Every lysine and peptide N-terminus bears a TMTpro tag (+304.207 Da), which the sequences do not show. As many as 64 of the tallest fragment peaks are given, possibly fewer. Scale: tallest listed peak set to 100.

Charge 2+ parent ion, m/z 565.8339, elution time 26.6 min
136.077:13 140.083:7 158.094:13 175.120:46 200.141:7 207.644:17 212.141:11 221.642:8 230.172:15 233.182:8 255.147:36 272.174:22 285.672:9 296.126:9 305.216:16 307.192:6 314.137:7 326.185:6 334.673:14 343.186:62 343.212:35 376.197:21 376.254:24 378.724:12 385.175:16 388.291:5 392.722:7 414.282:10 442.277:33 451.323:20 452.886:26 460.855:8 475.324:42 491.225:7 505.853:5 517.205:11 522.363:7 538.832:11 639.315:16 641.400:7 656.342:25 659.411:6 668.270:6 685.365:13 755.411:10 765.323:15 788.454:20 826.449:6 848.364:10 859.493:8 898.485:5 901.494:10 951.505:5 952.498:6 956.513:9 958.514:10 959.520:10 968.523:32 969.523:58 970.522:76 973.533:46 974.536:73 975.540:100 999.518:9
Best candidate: AVPSEAPR, 99%
Formula: C43[13C]7H84N12[15N]2O15
Calculated mass: 1129.6416 Da
Matched intensity: 30%
Cleavages seen: 6 of 7
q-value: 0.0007
Peaks accounted for: 175.120 (y1), 475.324 (b2), 255.147 (y2-NH3), 343.212 (y3), 656.342 (y6), 376.254 (b1), 272.174 (y2), 788.454 (b5), 305.216 (tag ion), 639.315 (y6-NH3), 385.175 (PSEA internal), 158.094 (y1-NH3), 755.411 (y7), 296.126 (PSE-H2O internal), 859.493 (b6), 314.137 (PSE internal), 641.400 (b4-H2O), 659.411 (b4), 326.185 (y3-NH3)

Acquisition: Organism(s): Mus musculus. Sample conditions: run type: fraction series; material: neocortex; fraction: basic pH fraction 42. Enzyme: trypsin. Fragment spectra were generated by HCD and measured on Orbitrap Exploris 480.